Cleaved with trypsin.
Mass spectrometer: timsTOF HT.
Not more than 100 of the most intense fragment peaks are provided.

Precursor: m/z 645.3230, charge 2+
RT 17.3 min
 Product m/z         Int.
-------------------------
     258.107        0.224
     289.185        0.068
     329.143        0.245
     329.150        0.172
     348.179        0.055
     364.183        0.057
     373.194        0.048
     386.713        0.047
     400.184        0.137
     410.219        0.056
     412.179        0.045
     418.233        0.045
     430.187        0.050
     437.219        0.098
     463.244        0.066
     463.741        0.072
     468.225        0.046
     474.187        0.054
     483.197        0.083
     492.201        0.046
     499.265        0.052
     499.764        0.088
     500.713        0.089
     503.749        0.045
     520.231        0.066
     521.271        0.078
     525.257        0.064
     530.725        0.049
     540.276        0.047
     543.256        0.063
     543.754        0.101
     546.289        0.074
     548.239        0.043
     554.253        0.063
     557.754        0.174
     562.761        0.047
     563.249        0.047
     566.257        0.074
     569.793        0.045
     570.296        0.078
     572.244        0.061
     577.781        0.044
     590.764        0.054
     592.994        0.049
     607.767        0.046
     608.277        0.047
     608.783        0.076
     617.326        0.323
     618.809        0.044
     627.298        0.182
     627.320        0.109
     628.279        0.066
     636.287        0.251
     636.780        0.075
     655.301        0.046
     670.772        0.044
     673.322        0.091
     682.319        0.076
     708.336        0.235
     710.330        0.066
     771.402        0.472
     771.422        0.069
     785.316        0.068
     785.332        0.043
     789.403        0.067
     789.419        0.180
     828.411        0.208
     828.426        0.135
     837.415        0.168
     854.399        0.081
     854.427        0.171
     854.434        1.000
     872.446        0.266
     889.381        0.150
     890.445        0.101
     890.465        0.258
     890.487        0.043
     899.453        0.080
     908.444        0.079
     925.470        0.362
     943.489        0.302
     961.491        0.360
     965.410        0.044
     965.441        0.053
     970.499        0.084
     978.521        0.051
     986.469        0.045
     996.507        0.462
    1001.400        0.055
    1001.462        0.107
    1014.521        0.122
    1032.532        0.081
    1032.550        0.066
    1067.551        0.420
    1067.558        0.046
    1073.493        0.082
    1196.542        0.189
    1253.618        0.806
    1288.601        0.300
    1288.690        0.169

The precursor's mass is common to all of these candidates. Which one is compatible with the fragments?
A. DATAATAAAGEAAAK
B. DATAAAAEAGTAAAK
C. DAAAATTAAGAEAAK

Option: C; peptide: DAAAATTAAGAEAAK. A count of matched b and y ions gives 6 for A, 4 for B and 13 for C.

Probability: 0.99
Peak assignments:
289.185	y3
418.233	y4
546.289	y6
617.326	y7
789.403	y9
890.465	y10
961.491	y11
1032.532	y12
258.107	b3
329.143	b4
400.184	b5
673.322	b8
1001.462	b12
771.402	y9-H2O
872.446	y10-H2O
437.219	y10-NH3^2
943.489	y11-H2O
1014.521	y12-H2O
655.301	b8-H2O
854.399	b11-H2O